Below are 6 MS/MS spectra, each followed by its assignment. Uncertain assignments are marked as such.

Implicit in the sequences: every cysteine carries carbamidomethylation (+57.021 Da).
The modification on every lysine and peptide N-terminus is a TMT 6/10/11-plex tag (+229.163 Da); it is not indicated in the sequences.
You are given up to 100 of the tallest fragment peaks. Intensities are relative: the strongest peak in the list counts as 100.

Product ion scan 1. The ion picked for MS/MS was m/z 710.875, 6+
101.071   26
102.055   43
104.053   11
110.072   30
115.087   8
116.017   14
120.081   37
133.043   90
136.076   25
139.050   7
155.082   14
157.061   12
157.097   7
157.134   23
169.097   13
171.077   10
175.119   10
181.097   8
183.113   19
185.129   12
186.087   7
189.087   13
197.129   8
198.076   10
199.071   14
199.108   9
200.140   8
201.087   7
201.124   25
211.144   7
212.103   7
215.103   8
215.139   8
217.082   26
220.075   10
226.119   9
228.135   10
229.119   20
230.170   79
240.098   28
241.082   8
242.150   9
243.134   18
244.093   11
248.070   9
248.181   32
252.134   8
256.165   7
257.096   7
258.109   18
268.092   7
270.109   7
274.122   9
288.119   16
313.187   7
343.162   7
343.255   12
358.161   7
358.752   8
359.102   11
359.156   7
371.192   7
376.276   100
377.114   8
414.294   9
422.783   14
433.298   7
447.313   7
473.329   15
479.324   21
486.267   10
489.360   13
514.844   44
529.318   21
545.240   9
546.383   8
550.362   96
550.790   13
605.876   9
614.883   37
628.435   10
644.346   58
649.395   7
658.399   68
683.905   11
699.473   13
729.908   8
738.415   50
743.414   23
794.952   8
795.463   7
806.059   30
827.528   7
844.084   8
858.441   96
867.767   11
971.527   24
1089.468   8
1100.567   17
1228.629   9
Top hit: LADDVDLEQVANETHGHVGADLAALCSEAALQAIRK selected as M+1
Match probability: 95%
Intensity explained: 78% | Organism: Homo sapiens | Observed mass: 4259.206 Da (M+1 peak)
Ions assigned: 101.071 -> Imm-Q | 102.055 -> Imm-E | 110.072 -> Imm-H | 133.043 -> Imm-C(cam) | 157.097 -> int VG | 157.134 -> int LA-CO | 185.129 -> int LA | 186.087 -> int AN | 189.087 -> int SE-CO | 199.071 -> int SE-H2O | 200.140 -> int QV-CO | 201.087 -> int EA | 201.124 -> int DL-CO | 215.103 -> int DV | 215.139 -> int LE-CO | 217.082 -> int SE | 220.075 -> int CS-CO | 228.135 -> int QV | 229.119 -> int DL | 230.170 -> tag ion | 240.098 -> int EQ-H2O | 242.150 -> int LQ | 243.134 -> int LE | 244.093 -> int NE | 248.070 -> int CS | 256.165 -> int LAA | 258.109 -> int EQ | 270.109 -> int SEA-H2O | 274.122 -> int LC | 288.119 -> int SEA | 313.187 -> int ALQ | 343.162 -> int VGAD | 343.255 -> b1+ | 358.161 -> int DLE | 358.752 -> y4++ | 359.102 -> int CSE-H2O | 359.156 -> int SEAA | 371.192 -> int LEQ | 376.276 -> y1+ | 377.114 -> int CSE | 414.294 -> b2+ | 422.783 -> y5++ | 479.324 -> y6++ | 514.844 -> y7++ | 529.318 -> b3+ | 550.362 -> y8++ | 605.876 -> y9-H2O++ | 614.883 -> y9++ | 628.435 -> y3-NH3+ | 644.346 -> b4+ | 649.395 -> y10-H2O++ | 658.399 -> y10++ | 699.473 -> y4-NH3+ | 729.908 -> y11-NH3++ | 738.415 -> y11++ | 743.414 -> b5+ | 794.952 -> y12++ | 795.463 -> y12++ iso1 | 806.059 -> b21+++ | 827.528 -> y5-NH3+ | 858.441 -> b6+ | 971.527 -> b7+ | 1100.567 -> b8+ | 1228.629 -> b9+

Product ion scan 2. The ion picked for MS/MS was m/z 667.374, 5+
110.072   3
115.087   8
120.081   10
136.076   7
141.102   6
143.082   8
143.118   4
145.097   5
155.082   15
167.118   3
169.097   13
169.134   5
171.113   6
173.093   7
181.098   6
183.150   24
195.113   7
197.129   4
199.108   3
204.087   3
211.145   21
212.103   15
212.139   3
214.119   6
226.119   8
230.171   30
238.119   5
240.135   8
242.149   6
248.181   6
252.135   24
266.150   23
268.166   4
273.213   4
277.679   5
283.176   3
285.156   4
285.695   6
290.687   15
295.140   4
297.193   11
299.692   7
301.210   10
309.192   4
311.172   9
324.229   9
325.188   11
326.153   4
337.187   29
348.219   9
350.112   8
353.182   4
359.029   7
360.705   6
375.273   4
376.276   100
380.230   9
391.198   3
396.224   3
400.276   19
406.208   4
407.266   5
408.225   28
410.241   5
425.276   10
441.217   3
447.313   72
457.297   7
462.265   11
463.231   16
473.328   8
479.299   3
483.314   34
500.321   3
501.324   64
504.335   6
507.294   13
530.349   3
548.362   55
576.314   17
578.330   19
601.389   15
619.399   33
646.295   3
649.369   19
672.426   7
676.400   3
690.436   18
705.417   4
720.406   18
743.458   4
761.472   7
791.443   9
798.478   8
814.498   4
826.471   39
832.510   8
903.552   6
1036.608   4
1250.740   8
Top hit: AVTPPMPLLTPAT[Phospho]PGGLPPAAAVAAAAATAK
Match probability: 75%
Lower-ranked matches: AVTPPMPLLT[Phospho]PATPGGLPPAAAVAAAAATAK (20%)
Organism: Homo sapiens | Observed mass: 3331.834 Da
Ions assigned for the first candidate: 115.087 -> int AA-CO | 141.102 -> int PA-CO | 143.082 -> int AA | 143.118 -> int GL-CO | 145.097 -> int AT-CO | 155.082 -> int PG | 167.118 -> int PP-CO | 169.097 -> int PA | 171.113 -> int GL | 173.093 -> int AT | 181.098 -> int TP-H2O | 183.150 -> int PL-CO | 195.113 -> int PP | 199.108 -> int TP | 211.145 -> int PL | 212.103 -> int PGG | 214.119 -> int AAA | 230.171 -> tag ion | 240.135 -> int PAA | 242.149 -> int AAV | 266.150 -> int PPA | 268.166 -> int GLP | 273.213 -> a1+ | 285.156 -> int AAAA | 301.210 -> b1+ | 311.172 -> int PAAA | 324.229 -> int PLL | 325.188 -> int PGGL | 326.153 -> int PPM | 337.187 -> int PPAA | 350.112 -> int PAT[Phospho] | 376.276 -> y1+ | 400.276 -> b2+ | 408.225 -> int PPAAA | 410.241 -> int PAAAV | 425.276 -> int PLLT | 447.313 -> y2+ | 473.328 -> a3+ | 483.314 -> b3-H2O+ | 501.324 -> b3+ | 507.294 -> int PPAAAV | 530.349 -> y3-H2O+ | 548.362 -> y3+ | 601.389 -> y4-H2O+ | 619.399 -> y4+ | 649.369 -> int PPMPLL | 672.426 -> y5-H2O+ | 690.436 -> y5+ | 705.417 -> y14++ | 743.458 -> y6-H2O+ | 761.472 -> y6+ | 798.478 -> a6+ | 814.498 -> y7-H2O+ | 826.471 -> b6+ | 832.510 -> y7+ | 903.552 -> y8+ | 1036.608 -> b8+ | 1250.740 -> b10+

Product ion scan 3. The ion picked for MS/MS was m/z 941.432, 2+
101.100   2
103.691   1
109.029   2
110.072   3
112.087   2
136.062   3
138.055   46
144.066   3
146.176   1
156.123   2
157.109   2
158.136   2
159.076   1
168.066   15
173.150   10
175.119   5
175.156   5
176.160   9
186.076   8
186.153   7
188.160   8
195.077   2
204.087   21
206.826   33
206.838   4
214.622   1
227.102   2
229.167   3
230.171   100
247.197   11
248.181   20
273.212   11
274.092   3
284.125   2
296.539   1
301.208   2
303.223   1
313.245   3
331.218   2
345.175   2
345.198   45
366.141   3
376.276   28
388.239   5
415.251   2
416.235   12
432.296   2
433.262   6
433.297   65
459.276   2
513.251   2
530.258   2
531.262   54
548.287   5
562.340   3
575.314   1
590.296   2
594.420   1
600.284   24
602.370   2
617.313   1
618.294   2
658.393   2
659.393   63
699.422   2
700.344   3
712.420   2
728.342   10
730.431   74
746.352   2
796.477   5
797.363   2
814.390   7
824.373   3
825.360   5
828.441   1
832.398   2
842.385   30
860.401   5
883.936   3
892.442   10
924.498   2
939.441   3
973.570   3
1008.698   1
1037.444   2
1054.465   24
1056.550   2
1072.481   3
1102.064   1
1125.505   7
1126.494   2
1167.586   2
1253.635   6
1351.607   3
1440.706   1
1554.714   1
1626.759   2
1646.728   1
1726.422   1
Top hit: DADS[Phospho]QNPDAPEGK
Match probability: 99%
Intensity explained: 62% | Organism: Homo sapiens | Observed mass: 1880.849 Da
Ions assigned: 227.102 -> int PE | 230.171 -> tag ion | 284.125 -> int PDA | 345.198 -> b1+ | 376.276 -> y1+ | 388.239 -> a2+ | 416.235 -> b2+ | 433.297 -> y2+ | 513.251 -> b3-H2O+ | 531.262 -> b3+ | 562.340 -> y3+ | 600.284 -> b4-H3PO4+ | 659.393 -> y4+ | 712.420 -> y5-H2O+ | 728.342 -> b5-H3PO4+ | 730.431 -> y5+ | 842.385 -> b6-H3PO4+ | 892.442 -> precursor-H3PO4++ | 924.498 -> y7-H2O+ | 939.441 -> b7-H3PO4+ | 1054.465 -> b8-H3PO4+ | 1056.550 -> y8+ | 1125.505 -> b9-H3PO4+ | 1126.494 -> b9-H3PO4+ iso1 | 1167.586 -> y9-NH3+ | 1253.635 -> y10-H3PO4+ | 1351.607 -> y10+

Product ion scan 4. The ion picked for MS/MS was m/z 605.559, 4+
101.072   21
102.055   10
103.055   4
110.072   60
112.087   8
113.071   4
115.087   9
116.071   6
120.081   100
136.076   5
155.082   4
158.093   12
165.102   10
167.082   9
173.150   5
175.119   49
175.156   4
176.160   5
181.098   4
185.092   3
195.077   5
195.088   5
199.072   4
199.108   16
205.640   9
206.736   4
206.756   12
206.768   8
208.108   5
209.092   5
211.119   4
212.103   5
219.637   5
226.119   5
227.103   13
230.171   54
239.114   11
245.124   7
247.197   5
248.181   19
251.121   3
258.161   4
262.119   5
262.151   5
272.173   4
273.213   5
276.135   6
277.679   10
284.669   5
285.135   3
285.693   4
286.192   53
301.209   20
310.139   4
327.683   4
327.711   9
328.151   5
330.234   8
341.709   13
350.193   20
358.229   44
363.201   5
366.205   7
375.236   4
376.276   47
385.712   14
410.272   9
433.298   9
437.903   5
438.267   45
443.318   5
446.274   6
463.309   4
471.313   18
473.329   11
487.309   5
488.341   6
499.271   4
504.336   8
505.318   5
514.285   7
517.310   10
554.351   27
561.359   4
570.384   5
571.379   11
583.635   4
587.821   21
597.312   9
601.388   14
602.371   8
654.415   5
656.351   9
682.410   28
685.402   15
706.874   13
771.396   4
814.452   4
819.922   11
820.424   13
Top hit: QLT[Phospho]QPETHFGREPAAAISR selected as M+1
Match probability: 99%
Intensity explained: 48% | Organism: Homo sapiens | Observed mass: 2418.207 Da (M+1 peak)
Ions assigned: 101.072 -> Imm-Q | 102.055 -> Imm-E | 110.072 -> Imm-H | 112.087 -> Imm-R-NH3 | 120.081 -> Imm-F | 158.093 -> y1-NH3+ | 175.119 -> y1+ | 230.171 -> tag ion | 245.124 -> y2-NH3+ | 262.151 -> y2+ | 310.139 -> int PET-H2O | 328.151 -> int PET | 330.234 -> a1+ | 358.229 -> b1+ | 375.236 -> y3+ | 437.903 -> y12+++ | 443.318 -> a2+ | 446.274 -> y4+ | 471.313 -> b2+ | 514.285 -> y10++ | 517.310 -> y5+ | 554.351 -> b3-H3PO4+ | 587.821 -> y11++ | 656.351 -> y12++ | 682.410 -> b4-H3PO4+ | 685.402 -> y7+ | 706.874 -> y13++ | 771.396 -> y14++ | 819.922 -> y15++ | 820.424 -> y15++ iso1

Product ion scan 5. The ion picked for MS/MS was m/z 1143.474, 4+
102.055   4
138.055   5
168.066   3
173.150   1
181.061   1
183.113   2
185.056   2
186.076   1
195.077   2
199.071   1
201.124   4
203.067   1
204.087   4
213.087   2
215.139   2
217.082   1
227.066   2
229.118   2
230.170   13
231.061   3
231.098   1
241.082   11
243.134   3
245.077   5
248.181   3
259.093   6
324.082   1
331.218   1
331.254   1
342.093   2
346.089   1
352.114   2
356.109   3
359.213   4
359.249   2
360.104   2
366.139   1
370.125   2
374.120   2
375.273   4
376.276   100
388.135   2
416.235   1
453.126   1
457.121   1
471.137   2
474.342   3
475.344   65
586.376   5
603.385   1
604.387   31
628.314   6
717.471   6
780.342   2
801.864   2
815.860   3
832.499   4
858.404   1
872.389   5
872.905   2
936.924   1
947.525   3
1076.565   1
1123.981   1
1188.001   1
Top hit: unknown
Observed mass: 4569.867 Da

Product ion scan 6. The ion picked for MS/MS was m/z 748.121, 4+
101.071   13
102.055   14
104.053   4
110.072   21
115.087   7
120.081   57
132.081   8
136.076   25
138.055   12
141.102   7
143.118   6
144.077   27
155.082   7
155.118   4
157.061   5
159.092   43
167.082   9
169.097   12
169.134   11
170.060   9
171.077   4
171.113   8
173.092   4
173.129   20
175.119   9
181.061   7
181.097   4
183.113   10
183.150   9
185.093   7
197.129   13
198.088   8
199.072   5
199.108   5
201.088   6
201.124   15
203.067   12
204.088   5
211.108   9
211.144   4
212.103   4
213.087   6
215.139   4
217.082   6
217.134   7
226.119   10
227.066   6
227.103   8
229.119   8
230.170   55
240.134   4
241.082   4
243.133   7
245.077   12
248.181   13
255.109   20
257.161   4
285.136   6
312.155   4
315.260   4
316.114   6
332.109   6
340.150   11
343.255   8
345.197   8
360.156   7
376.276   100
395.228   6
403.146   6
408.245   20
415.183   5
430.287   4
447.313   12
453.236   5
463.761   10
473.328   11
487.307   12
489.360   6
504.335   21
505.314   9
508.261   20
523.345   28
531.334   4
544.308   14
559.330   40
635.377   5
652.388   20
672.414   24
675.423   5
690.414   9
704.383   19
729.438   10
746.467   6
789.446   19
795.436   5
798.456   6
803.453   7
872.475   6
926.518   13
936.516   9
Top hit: no reliable match
Observed mass: 2988.455 Da

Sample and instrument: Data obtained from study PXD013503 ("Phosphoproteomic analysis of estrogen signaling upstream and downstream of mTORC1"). Sample: Homo sapiens. The instrument was Q Exactive.